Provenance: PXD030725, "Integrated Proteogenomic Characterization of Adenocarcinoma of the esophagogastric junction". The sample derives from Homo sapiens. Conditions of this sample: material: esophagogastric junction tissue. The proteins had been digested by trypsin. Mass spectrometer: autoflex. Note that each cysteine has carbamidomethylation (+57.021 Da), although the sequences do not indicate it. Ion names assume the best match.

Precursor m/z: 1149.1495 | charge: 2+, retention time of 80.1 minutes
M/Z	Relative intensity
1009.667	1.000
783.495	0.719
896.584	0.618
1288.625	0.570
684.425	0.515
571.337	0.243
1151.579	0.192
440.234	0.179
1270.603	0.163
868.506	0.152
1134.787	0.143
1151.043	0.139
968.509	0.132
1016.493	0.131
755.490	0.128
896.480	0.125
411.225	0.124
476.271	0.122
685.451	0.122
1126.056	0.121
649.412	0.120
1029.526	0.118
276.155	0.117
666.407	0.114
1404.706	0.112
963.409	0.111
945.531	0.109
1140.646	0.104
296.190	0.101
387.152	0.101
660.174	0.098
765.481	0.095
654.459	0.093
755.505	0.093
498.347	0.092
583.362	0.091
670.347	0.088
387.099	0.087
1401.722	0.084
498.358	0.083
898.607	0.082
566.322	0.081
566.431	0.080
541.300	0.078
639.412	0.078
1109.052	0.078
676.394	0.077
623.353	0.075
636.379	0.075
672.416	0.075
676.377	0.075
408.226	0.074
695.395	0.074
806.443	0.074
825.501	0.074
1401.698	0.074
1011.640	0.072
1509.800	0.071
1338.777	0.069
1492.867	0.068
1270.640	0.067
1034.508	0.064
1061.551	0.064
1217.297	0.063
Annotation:
y2	276.155
internal DDGV	387.152
y4	476.271
b5	571.337
b6-18	666.407
y6	676.394
b6	684.425
a7	755.505
b7-18	765.481
b7	783.495
b8	896.584
b9	1009.667
precursor-17(2+)	1140.646
y12-18	1270.603
y12	1288.625
y13	1401.722
b14	1492.867
Match: KELSLLVLLPDDGVELSTVEK
How sure: 0.90
Close rivals: n/a
PTMs: none | Formula: C103H177N23O35 | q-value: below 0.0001 | Source protein: Serpin B9 (SERPINB9, P50453) | Protein positions: 224-244